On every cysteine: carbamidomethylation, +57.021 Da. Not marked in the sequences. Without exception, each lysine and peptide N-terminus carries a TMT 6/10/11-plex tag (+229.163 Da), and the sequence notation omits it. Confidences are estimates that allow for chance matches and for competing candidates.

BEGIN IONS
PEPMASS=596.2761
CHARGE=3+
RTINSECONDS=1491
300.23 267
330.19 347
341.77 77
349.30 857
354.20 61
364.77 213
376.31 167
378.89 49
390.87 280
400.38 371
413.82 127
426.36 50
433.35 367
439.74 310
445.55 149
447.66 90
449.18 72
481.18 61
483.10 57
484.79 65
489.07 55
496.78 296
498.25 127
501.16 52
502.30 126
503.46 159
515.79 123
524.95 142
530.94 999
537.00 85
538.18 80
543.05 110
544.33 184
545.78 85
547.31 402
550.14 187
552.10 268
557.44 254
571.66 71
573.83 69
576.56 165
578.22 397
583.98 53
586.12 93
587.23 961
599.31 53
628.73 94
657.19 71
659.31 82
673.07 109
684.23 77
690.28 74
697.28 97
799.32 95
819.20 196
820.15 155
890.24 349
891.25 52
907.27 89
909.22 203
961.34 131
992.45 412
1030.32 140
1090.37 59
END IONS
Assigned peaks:
376.31: y1
433.35: y2
659.31: y4
330.19: y4^2
413.82: y5^2
449.18: y6^2
484.79: y7^2
690.28: b4
819.20: b5
890.24: b6
445.55: b6^2
961.34: b7
481.18: b7^2
364.77: y5-H3PO4^2
799.32: y6-H3PO4
400.38: y6-H3PO4^2
673.07: y11-H3PO4^2
1030.32: b8-H3PO4
515.79: b8-H3PO4^2
628.73: b10-H3PO4^2
657.19: b11-H3PO4^2
697.28: b11-H2O^2
891.25: b6 13C
Hits:
- DSEEEAAS[Phospho]PEGK (confidence 0.99)
Modifications: phosphorylation on S8; Chemical formula: C65[13C]8H118N15[15N]2O32P; Monoisotopic mass: 1785.8076 Da; Bonds covered: 7 of 11; Protein match: Fanconi anemia group E protein (FANCE, Q9HB96); Neutral mass: 1785.806 Da; Order not fixed by the main ion series: D1-E4, P9-E10

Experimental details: Sample origin: Homo sapiens. Sample conditions: strain: HEK293T; material: cells; extract: phosphopeptide enrichment (Fe-NTA); fraction: 1. enzyme=trypsin. Data were collected with CID fragmentation on Orbitrap Fusion Lumos. Fragment m/z values are accurate only to about 0.5.